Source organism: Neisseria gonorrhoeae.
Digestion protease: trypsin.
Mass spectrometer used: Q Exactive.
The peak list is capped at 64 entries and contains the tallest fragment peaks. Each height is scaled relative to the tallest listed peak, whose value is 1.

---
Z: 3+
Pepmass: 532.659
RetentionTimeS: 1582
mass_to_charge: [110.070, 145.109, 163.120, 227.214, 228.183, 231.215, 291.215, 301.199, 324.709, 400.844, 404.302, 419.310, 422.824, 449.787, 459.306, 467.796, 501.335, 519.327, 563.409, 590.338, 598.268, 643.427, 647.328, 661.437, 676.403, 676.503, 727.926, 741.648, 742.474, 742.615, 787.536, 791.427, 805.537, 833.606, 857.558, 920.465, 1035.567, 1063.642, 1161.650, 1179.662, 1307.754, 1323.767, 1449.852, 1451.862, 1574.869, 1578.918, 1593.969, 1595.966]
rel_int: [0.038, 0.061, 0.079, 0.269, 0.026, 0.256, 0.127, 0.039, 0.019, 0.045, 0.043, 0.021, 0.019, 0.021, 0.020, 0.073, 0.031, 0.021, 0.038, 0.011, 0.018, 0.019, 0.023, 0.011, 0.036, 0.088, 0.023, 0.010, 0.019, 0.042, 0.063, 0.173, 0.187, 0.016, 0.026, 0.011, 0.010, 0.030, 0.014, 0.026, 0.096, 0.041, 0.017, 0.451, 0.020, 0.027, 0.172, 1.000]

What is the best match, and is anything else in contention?
(itraq4)-K(itraq4)MQDELK(itraq4)K(itraq4), 99%

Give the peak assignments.
1595.966: precursor
805.537: y4
791.427: b4
291.215: y1
676.503: y3
787.536: y4-H2O
145.109: whole tag
563.409: y2
676.403: b3
1179.662: y7
1161.650: y7-H2O
590.338: y7^2
920.465: b5

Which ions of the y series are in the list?
y1, y2, y3, y4 and y7.

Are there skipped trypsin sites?
Number missed: 2, directly after K1 and K7.

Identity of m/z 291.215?
The signal at m/z 291.215 corresponds to y1, namely the last residue (K), charge 1+.

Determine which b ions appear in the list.
b3, b4 and b5.